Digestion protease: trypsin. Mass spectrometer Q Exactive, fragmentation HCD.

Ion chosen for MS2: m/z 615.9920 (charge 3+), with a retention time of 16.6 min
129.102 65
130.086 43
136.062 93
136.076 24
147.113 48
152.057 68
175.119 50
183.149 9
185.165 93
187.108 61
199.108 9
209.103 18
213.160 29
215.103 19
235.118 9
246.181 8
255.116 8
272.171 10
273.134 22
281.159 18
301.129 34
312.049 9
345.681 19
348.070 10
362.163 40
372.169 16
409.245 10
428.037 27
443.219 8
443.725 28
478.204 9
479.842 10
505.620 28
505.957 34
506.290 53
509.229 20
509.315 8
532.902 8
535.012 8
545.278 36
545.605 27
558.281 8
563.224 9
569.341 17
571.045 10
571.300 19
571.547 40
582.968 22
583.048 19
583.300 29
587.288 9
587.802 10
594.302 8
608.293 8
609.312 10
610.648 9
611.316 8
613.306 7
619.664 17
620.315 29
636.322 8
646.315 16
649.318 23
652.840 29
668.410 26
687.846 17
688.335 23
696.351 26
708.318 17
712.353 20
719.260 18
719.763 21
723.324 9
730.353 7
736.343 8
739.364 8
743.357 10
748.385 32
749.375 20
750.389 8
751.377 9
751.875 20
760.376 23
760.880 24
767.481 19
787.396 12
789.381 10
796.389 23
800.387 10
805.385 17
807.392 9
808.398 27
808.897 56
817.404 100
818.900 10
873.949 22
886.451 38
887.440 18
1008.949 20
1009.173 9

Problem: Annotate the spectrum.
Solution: 175.12 = y1 +R, 281.16 = y4^2+ +TRE, 345.68 = y5^2+ +E, 805.39 = y6 +D, 652.84 = y10^2+, 696.35 = y11^2+ +S, 760.38 = y12^2+ +Q, 817.40 = y13^2+ +N, 545.28 = y13^3+, 873.95 = y14^2+ +I, 582.97 = y14^3+, 213.16 = b2 +VI, 687.85 = y11-NH3^2+, 751.38 = y12-H2O^2+, 751.88 = y12-NH3^2+, 808.40 = y13-H2O^2+, 808.90 = y13-NH3^2+, 185.17 = a2, 583.30 = y14^3+ M+1, 760.88 = y12^2+ M+1

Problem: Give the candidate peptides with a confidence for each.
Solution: {"VINQSPFVRDETRER": "confident"}